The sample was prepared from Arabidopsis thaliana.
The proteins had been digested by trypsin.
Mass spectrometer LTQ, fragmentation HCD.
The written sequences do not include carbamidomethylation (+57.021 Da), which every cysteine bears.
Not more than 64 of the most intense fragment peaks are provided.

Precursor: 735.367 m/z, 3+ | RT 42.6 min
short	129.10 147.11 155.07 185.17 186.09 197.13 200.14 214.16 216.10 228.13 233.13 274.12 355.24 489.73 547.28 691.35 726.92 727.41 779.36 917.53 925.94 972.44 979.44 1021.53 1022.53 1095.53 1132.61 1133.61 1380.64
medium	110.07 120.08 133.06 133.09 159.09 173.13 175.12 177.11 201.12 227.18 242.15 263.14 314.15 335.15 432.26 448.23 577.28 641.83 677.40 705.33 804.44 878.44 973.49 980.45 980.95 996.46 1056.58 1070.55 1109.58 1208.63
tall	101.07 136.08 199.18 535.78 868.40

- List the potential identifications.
  ILQAFNHGDLVQYQELCR - firm, 99%

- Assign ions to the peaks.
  {"101.07": "immonium Q", "110.07": "immonium H", "120.08": "immonium F", "136.08": "immonium Y", "175.12": "y1", "199.18": "a2", "200.14": "int VQ-28", "214.16": "int LQ-28", "227.18": "b2", "228.13": "int VQ", "242.15": "int LQ", "274.12": "int LC", "335.15": "y2", "355.24": "b3", "448.23": "y3", "489.73": "y7-18^2", "577.28": "y4", "705.33": "y5", "868.40": "y6", "979.44": "y7-17", "980.45": "y16-18^2", "980.95": "y16-17^2", "996.46": "y7", "1095.53": "y8", "1109.58": "b10", "1208.63": "b11", "1380.64": "y11"}

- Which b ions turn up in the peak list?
  b2, b3, b10 and b11.

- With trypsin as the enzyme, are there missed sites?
  No missed sites.